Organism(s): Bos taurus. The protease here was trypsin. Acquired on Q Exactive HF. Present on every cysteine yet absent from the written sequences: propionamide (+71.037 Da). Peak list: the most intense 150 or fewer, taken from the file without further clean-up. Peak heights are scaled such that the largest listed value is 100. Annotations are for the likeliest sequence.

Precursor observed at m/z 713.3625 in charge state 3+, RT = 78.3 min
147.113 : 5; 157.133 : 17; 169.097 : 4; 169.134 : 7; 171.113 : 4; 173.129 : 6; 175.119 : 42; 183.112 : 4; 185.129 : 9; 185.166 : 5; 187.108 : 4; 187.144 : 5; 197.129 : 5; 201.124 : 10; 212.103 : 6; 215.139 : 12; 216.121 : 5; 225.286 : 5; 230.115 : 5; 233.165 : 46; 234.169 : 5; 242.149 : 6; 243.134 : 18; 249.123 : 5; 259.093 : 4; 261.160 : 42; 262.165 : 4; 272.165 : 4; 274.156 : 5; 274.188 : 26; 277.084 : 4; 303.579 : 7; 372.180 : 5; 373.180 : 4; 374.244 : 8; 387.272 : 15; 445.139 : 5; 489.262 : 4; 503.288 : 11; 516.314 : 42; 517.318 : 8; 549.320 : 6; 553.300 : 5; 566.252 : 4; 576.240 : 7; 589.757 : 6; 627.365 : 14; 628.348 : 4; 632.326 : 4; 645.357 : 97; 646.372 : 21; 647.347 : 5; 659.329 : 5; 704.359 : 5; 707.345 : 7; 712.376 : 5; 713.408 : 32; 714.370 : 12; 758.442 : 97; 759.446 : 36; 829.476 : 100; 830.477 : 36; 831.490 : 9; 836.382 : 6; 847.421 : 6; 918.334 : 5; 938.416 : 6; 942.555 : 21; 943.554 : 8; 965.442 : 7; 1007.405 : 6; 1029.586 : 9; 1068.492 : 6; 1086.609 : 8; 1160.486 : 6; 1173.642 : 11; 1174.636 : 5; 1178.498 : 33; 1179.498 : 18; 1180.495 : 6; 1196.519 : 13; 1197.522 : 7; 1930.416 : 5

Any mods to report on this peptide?
Yes, namely oxidation on M6.

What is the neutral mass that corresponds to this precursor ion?
(m/z − 1.00728) × 3 = 2137.066 Da.

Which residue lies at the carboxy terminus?
R, arginine.

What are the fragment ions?
y7 at 829.476, y6 at 758.442, y5 at 645.357, a2 at 233.165, b2 at 261.160, y1 at 175.119, y4 at 516.314, y7 13C at 830.477, y6 13C at 759.446, b11-H2O at 1178.498, y2 at 274.188, y8 at 942.555, b11-H2O 13C at 1179.498, IE internal at 243.134, LA-CO internal at 157.133, y3 at 387.272, b11 at 1196.519, IE-CO internal at 215.139, b4 at 503.288, y11 at 1173.642, SL internal at 201.124, y9 at 1029.586, LA internal at 185.129, y10 at 1086.609, y4 13C at 517.318, b3 at 374.244, y8 13C at 943.554, b6 at 707.345, b8 at 965.442, b11 13C at 1197.522, SL-CO internal at 173.129, b7 at 836.382, b11-H2O 13C2 at 1180.495, y11 13C at 1174.636, a2 13C at 234.169, SL-H2O internal at 183.112, EE internal at 259.093, b2 13C at 262.165, M(ox)E internal at 277.084

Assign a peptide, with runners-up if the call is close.
FLIEGM(ox)EESGSLALEELVR [almost certain, 99%]

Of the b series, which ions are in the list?
b2, b3, b4, b6, b7, b8 and b11.